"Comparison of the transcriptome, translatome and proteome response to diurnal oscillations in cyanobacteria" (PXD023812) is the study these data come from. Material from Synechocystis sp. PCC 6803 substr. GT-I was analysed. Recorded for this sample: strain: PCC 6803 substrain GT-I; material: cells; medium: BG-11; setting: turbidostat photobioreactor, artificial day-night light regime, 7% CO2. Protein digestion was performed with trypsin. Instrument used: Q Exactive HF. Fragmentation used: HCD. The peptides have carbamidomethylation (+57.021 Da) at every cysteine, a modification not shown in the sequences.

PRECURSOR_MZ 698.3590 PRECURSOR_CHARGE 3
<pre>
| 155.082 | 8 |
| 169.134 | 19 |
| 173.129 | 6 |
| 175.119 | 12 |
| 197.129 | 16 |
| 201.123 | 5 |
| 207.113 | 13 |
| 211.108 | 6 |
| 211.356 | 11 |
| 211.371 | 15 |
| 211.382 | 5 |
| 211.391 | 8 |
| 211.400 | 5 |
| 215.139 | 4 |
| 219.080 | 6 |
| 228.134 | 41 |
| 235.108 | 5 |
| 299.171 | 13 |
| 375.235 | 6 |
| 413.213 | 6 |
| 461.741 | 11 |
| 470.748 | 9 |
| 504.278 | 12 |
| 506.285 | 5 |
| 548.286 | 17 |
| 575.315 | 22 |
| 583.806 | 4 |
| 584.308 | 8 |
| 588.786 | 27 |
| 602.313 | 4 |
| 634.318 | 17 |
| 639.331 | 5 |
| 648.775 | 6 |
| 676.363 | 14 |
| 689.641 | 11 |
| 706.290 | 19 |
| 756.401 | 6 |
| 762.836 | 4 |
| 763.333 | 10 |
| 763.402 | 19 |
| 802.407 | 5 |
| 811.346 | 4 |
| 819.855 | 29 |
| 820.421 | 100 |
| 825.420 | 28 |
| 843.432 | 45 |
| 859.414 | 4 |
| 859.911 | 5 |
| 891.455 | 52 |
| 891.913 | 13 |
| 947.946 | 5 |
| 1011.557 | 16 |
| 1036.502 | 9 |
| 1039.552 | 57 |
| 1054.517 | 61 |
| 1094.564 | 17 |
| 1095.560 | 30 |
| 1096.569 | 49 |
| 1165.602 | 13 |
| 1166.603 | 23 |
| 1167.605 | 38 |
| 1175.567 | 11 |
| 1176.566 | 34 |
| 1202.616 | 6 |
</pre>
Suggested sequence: ELARNTASPVYAGSTAESLR
Confidence: almost certain, 99%
Formula: C88H145N27O32
Cleavages seen: 12 of 19
Species: Synechocystis sp.
Measured neutral mass: 2092.055 Da
Order taken from the database: E1-A7, S18-L19
Annotated peaks: 820.421 [y8] | 1054.517 [y10] | 1039.552 [b10] | 891.455 [y9] | 843.432 [b8] | 825.420 [b8-H2O] | 575.315 [y5] | 763.402 [y7] | 169.134 [internal-PV-CO] | 197.129 [internal-PV] | 1011.557 [a10] | 676.363 [y6] | 207.113 [internal-YA-CO] | 504.278 [y4] | 175.119 [y1] | 461.741 [b9-H2O 2+] | 1036.502 [y10-H2O] | 470.748 [b9 2+] | 413.213 [b8-H2O 2+] | 375.235 [y3] | 1202.616 [b11] | 756.401 [b7] | 173.129 [internal-SL-CO] | 802.407 [y8-H2O] | 201.123 [internal-SL] | 235.108 [internal-YA] | 215.139 [a2]